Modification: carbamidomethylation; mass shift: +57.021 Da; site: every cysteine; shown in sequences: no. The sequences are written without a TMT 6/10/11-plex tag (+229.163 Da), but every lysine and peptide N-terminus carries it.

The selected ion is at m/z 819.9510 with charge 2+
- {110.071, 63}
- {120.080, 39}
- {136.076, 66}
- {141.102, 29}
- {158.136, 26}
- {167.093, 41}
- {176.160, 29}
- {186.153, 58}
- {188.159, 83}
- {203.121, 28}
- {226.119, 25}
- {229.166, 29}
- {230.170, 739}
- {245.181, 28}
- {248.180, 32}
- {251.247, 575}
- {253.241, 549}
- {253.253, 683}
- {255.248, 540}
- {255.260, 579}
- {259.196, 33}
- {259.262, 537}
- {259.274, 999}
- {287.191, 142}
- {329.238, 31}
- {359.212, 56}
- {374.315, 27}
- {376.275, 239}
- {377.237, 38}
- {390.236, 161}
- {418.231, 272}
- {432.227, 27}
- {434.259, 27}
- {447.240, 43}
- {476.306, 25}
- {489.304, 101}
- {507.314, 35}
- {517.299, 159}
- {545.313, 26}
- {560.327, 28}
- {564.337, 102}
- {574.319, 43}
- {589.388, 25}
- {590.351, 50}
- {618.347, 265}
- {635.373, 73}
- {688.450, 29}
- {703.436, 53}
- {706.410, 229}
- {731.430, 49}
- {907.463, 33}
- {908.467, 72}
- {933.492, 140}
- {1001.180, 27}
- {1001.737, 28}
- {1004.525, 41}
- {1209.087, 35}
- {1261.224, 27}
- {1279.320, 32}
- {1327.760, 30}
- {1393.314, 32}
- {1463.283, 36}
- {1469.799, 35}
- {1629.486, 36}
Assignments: 376.275 = y1 +K | 507.314 = y2 +M | 564.337 = y3 +G | 635.373 = y4 +A | 706.410 = y5 +A | 908.467 = y7 +SN(+0.98) | 287.191 = b1 +G | 418.231 = b2 +M | 517.299 = b3 +V | 618.347 = b4 +T | 731.430 = b5 +I | 933.492 = b7 +SN(+0.98) | 1004.525 = b8 +A | 259.196 = a1 | 390.236 = a2 | 489.304 = a3 | 590.351 = a4 | 703.436 = a5 | 230.170 = intact tag
Matches:
#1 GMVTISN(+0.98)AAGMK - high, 98%
Mods: deamidation on N7; Formula: C64[13C]8H125N15[15N]2O21S2; Precursor mass error: -0.7 ppm; Share of listed intensity explained: 34%; Cleavages seen: 10 of 11; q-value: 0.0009; Order taken from the database: S6-N7

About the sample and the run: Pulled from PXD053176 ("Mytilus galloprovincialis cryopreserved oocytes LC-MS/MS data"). The sample was sourced from Mytilus galloprovincialis. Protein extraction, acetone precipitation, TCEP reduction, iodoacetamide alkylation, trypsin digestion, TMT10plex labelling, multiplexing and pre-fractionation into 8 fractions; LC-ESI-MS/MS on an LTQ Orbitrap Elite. Experimental condition: material: oocytes; multiplexed conditions: seawater control, DMSO 1.5 M, ethylene glycol 1.5 M, each cryoprotectant with flash freezing or monitored slow freezing; fraction: 5. enzyme=trypsin. These spectra were measured on LTQ Orbitrap Elite.